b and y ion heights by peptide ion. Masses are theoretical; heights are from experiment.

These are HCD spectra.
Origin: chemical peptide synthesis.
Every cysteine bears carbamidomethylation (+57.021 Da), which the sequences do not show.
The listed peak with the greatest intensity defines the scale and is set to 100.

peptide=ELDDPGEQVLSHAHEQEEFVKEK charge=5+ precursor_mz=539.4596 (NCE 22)
147.113(3) (y1)
243.134(10) (b2)
252.163(1) (y4^2)
276.155(1) (y2)
325.697(5) (y5^2)
358.161(1) (b3)
390.219(3) (y6^2)
404.250(1) (y3)
454.740(1) (y7^2)
458.561(1) (y11^3)
473.188(11) (b4)
503.319(2) (y4)
504.248(5) (y12^3)
518.769(2) (y8^2)
533.258(38) (y13^3)
570.953(100) (y14^3)
583.290(3) (y9^2)
603.976(64) (y15^3)
627.262(12) (b6)
646.662(31) (y16^3)
650.387(3) (y5)
651.820(2) (y10^2)
687.338(2) (y11^2)
689.676(6) (y17^3)
708.683(14) (y18^3)
741.034(52) (y19^3)
755.868(2) (y12^2)
756.305(7) (b7)
799.384(5) (y13^2)
855.926(2) (y14^2)
884.363(7) (b8)
983.432(1) (b9)

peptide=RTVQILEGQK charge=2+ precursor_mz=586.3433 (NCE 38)
147.113(54) (y1)
275.171(8) (y2)
299.687(5) (b5^2)
332.193(39) (y3)
356.229(6) (b6^2)
357.224(12) (b3)
420.751(2) (b7^2)
461.235(16) (y4)
485.283(71) (b4)
574.320(11) (y5)
598.367(100) (b5)
687.404(4) (y6)
711.451(60) (b6)
815.462(2) (y7)
840.494(68) (b7)
897.515(66) (b8)
914.531(19) (y8)
1015.578(1) (y9)
1025.574(23) (b9)

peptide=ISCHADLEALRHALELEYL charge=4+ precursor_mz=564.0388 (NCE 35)
132.102(71) (y1)
201.123(7) (b2)
295.165(34) (y2)
361.154(1) (b3)
463.705(2) (b8^2)
468.566(9) (b12^3)
492.246(17) (b13^3)
498.213(9) (b4)
499.224(2) (b9^2)
529.940(7) (b14^3)
569.250(11) (b5)
572.954(37) (b15^3)
610.649(5) (b16^3)
633.817(10) (b11^2)
653.663(3) (b17^3)
684.277(18) (b6)
702.346(36) (b12^2)
737.865(57) (b13^2)
794.407(29) (b14^2)
797.361(7) (b7)
858.928(100) (b15^2)
878.467(1) (y15^2)
915.470(15) (b16^2)
926.404(5) (b8)
979.991(10) (b17^2)
997.441(5) (b9)
1110.525(2) (b10)
1266.626(3) (b11)

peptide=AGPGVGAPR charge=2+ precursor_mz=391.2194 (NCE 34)
129.066(5) (b2)
175.119(7) (y1)
226.119(2) (b3)
250.153(1) (y5^2)
272.172(9) (y2)
283.140(9) (b4)
327.190(41) (y7^2)
343.209(6) (y3)
355.701(1) (y8^2)
382.208(6) (b5)
400.230(100) (y4)
439.230(1) (b6)
499.299(30) (y5)
556.320(91) (y6)
607.320(1) (b8)
653.373(7) (y7)
710.394(2) (y8)

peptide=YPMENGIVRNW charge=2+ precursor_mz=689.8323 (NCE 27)
205.097(100) (y1)
261.123(14) (b2)
319.140(4) (y2)
392.164(5) (b3)
475.241(12) (y3)
521.206(10) (b4)
530.766(14) (b9^2)
559.774(4) (y9^2)
574.310(13) (y4)
608.301(84) (y10^2)
635.249(4) (b5)
687.394(4) (y5)
744.415(16) (y6)
805.355(2) (b7)
858.458(27) (y7)
904.423(2) (b8)
987.501(29) (y8)
1060.524(14) (b9)
1118.541(35) (y9)
1215.594(7) (y10)

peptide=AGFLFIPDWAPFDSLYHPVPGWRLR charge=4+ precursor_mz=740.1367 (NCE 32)
129.066(1) (b2)
175.119(7) (y1)
276.134(38) (b3)
288.203(1) (y2)
389.218(28) (b4)
392.732(5) (y6^2)
490.793(11) (y8^2)
494.277(1) (y12^3)
536.287(33) (b5)
559.323(6) (y9^2)
613.993(15) (y15^3)
630.383(1) (y4)
637.672(3) (y16^3)
640.854(4) (y10^2)
649.371(9) (b6)
697.396(2) (y11^2)
699.699(1) (y17^3)
740.912(39) (y12^2)
770.392(18) (y19^3)
784.458(4) (y6)
798.426(6) (y13^2)
808.087(3) (y20^3)
871.960(7) (y14^2)
920.486(100) (y15^2)
956.005(24) (y16^2)
980.579(5) (y8)
1049.045(18) (y17^2)
1106.558(11) (y18^2)
1155.084(7) (y19^2)